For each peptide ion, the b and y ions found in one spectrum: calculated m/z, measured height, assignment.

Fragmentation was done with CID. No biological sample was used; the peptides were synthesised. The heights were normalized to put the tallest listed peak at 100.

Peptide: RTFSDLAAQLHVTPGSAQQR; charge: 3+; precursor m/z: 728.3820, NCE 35
216.12:1 [y3++]
251.64:3 [y4++]
258.16:1 [b2]
295.16:1 [y5++]
303.18:2 [y2]
304.15:1 [b5++]
360.69:1 [b6++]
396.21:4 [b7++]
405.22:1 [b3]
422.72:4 [y8++]
431.72:9 [b8++]
472.25:1 [y9++]
492.26:3 [b4]
495.75:5 [b9++]
502.27:2 [y4]
540.78:14 [y10++]
552.30:7 [b10++]
589.31:4 [y5]
597.32:8 [y11++]
607.28:42 [b5]
620.83:65 [b11++]
646.33:10 [y6]
661.35:8 [y12++]
670.36:54 [b12++]
720.37:12 [b6]
720.88:30 [b13++]
732.39:1 [y14++]
743.38:77 [y7]
769.41:3 [b14++]
788.93:20 [y15++]
791.40:12 [b7]
797.92:2 [b15++]
841.44:2 [b16++]
844.43:100 [y8]
846.44:1 [y16++]
862.44:8 [b8]
876.96:1 [b17++]
940.98:3 [b18++]
943.50:47 [y9]
963.50:3 [y18++]
990.50:24 [b9]
1005.01:5 [b19++]
1014.02:4 [y19++]
1080.55:20 [y10]
1103.58:50 [b10]
1193.64:3 [y11]
1240.64:1 [b11]
1321.70:1 [y12]
1339.71:1 [b12]
1440.76:1 [b13]

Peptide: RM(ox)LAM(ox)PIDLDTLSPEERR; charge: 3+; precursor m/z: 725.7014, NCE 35
230.63:5 [y3++]
295.16:1 [y4++]
304.14:1 [b2]
318.15:1 [b5++]
331.22:9 [y2]
343.68:3 [y5++]
387.20:6 [y6++]
417.23:1 [b3]
423.22:1 [b7++]
460.26:3 [y3]
480.74:2 [b8++]
488.26:1 [b4]
494.26:90 [y8++]
537.28:2 [b9++]
551.78:4 [y9++]
589.31:1 [y4]
608.32:100 [y10++]
635.30:8 [b5]
645.32:5 [b11++]
665.83:1 [y11++]
686.36:7 [y5]
701.86:3 [b12++]
722.38:1 [y12++]
732.35:1 [b6]
745.37:1 [b13++]
770.90:6 [y13++]
773.39:4 [y6]
844.42:2 [y14++]
845.44:3 [b7]
879.94:3 [y15++]
886.47:2 [y7]
922.94:7 [b16++]
936.48:5 [y16++]
960.46:20 [b8]
987.52:2 [y8]
1000.99:6 [b17++]
1010.00:14 [y17++]
1073.55:1 [b9]
1102.55:1 [y9]
1188.58:19 [b10]
1215.63:1 [y10]
1289.62:1 [b11]
1330.66:1 [y11]
1402.71:1 [b12]
1489.74:1 [b13]
1715.83:1 [b15]
1844.88:1 [b16]

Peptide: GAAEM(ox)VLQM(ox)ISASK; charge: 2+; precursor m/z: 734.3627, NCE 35
234.14:23 [y2]
305.18:46 [y3]
329.15:6 [b4]
392.21:95 [y4]
447.24:4 [y8++]
476.18:11 [b5]
505.30:33 [y5]
570.29:13 [y10++]
575.25:33 [b6]
634.81:19 [y11++]
652.33:53 [y6]
670.33:33 [y12++]
688.33:54 [b7]
705.85:3 [y13++]
780.39:81 [y7]
816.39:27 [b8]
893.48:93 [y8]
963.43:23 [b9]
992.54:45 [y9]
1076.51:100 [b10]
1139.58:33 [y10]
1163.54:63 [b11]
1234.58:56 [b12]
1268.62:2 [y11]
1321.61:31 [b13]
1339.66:1 [y12]

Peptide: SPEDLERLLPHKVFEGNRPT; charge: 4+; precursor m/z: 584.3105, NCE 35
185.09:3 [b2]
187.11:1 [y3++]
217.12:2 [y2]
244.13:1 [y4++]
314.13:2 [b3]
337.17:1 [y6++]
349.86:1 [y9+++]
373.22:1 [y3]
395.54:1 [y10+++]
410.70:1 [y7++]
414.20:11 [b7++]
427.89:16 [y11+++]
429.16:6 [b4]
429.89:1 [b11+++]
460.24:2 [y8++]
465.59:3 [y12+++]
470.74:20 [b8++]
472.59:8 [b12+++]
487.26:3 [y4]
503.28:2 [y13+++]
505.62:11 [b13+++]
524.28:15 [y9++]
527.28:52 [b9++]
542.25:5 [b5]
544.28:14 [y5]
554.64:14 [b14+++]
555.32:14 [y14+++]
575.81:26 [b10++]
592.81:6 [y10++]
597.65:10 [b15+++]
616.66:7 [b16+++]
636.03:19 [y16+++]
641.34:100 [y11++]
644.34:3 [b11++]
671.29:2 [b6]
673.33:8 [y6]
674.37:53 [y17+++]
697.88:6 [y12++]
706.71:6 [b18+++]
708.39:5 [b12++]
717.38:87 [y18+++]
739.06:24 [b19+++]
749.73:26 [y19+++]
754.42:6 [y13++]
757.92:3 [b13++]
820.39:22 [y7]
827.39:7 [b7]
831.45:1 [b14++]
832.47:2 [y14++]
895.98:1 [b15++]
896.99:1 [y15++]
919.46:12 [y8]
924.49:1 [b16++]
940.47:15 [b8]
953.54:1 [y16++]
981.51:1 [b17++]
1047.56:3 [y9]
1053.56:6 [b9]
1059.56:1 [b18++]
1075.57:1 [y18++]
1184.62:1 [y10]
1281.67:1 [y11]
1287.67:1 [b11]